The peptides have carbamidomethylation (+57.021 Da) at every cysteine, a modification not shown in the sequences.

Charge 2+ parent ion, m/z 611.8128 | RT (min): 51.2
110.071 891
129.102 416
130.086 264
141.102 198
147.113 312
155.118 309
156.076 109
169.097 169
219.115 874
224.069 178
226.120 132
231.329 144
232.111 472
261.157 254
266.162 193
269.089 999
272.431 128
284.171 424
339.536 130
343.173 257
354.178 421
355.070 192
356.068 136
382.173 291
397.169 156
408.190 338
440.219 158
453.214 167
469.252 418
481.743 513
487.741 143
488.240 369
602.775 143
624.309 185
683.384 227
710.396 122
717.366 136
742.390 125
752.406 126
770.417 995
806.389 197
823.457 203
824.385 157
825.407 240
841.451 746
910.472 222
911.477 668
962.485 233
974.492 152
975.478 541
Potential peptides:
1. D(-18.01)GNLASTLGQHK	probable
Elemental formula: C51H83N17O18; Theoretical neutral mass: 1221.6102 Da; Matched intensity: 44%; Backbone bonds with an ion: 7 of 11; Order not fixed by the main ion series: D1-N3, T7-L8, G9-Q10
What each peak is: 110.071 [imm. H] | 129.102 [y1-H2O] | 130.086 [y1-NH3] | 147.113 [y1] | 266.162 [y2-H2O] | 269.089 [b3] | 284.171 [y2] | 354.178 [a4] | 382.173 [b4] | 453.214 [b5] | 469.252 [y4] | 683.384 [y6] | 752.406 [y7-H2O] | 770.417 [y7] | 841.451 [y8]

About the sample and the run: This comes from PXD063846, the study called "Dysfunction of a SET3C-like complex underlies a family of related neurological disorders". The sample material stems from Mus musculus. enzyme=trypsin. Precursor fragmentation: HCD.